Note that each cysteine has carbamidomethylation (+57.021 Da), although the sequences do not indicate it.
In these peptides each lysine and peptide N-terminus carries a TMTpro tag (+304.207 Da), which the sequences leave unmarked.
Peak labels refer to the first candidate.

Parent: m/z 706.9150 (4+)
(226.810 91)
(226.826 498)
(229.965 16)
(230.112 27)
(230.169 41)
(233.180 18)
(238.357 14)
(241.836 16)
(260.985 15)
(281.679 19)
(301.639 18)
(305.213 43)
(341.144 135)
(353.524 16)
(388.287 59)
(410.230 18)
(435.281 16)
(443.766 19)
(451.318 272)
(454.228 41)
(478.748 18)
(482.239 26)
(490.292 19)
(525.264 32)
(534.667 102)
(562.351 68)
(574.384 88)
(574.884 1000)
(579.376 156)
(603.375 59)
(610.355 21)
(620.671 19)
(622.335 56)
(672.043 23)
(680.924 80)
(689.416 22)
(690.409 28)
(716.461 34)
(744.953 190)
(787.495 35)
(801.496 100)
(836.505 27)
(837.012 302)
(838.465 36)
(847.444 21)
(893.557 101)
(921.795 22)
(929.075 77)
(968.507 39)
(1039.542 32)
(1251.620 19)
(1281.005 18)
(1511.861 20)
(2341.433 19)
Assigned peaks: 281.68 = y2-NH3++, 305.21 = cleaved tag, 341.14 = internal-PDQ, 410.23 = y4-H2O++, 451.32 = y1, 454.23 = internal-PDQL, 490.29 = b2, 525.26 = internal-PDQLA, 562.35 = y2-NH3, 574.88 = b5++, 579.38 = y2, 603.38 = b3, 680.92 = b7++, 690.41 = y3-H2O, 716.46 = b4, 744.95 = b8++, 801.50 = b9++, 837.01 = b10++, 893.56 = b11++, 929.08 = b12++, 968.51 = y5, 1039.54 = y6
Proposed sequence: QGLLKPDQLALAMEEQK - 99%
Modified residues: only the fixed ones; Formula: C107[13C]21H217N25[15N]6O36S; Calculated monoisotopic mass: 2823.6350 Da; Precursor error: -1.4 ppm; Bonds covered: 12 of 16; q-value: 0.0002; Source protein: Type IV pilus biogenesis protein PilB (pilB, Q6MMW4); Taxon: Bdellovibrio bacteriovorus; Measured neutral mass: 2823.631 Da; Order not fixed by the main ion series: Q1-G2, P6-D7, M13-E15

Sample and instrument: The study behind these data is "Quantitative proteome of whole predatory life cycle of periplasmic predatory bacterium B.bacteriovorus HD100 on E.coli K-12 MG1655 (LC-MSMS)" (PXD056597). Origin (species): Bdellovibrio bacteriovorus HD100. Sample details: strain: HD100 and K-12 MG1655; material: cell pellet; genotype: wild type; medium: Ca/HEPES buffer. Cleavage enzyme: trypsin. The mass spectrometer used for acquisition was Orbitrap Fusion Lumos.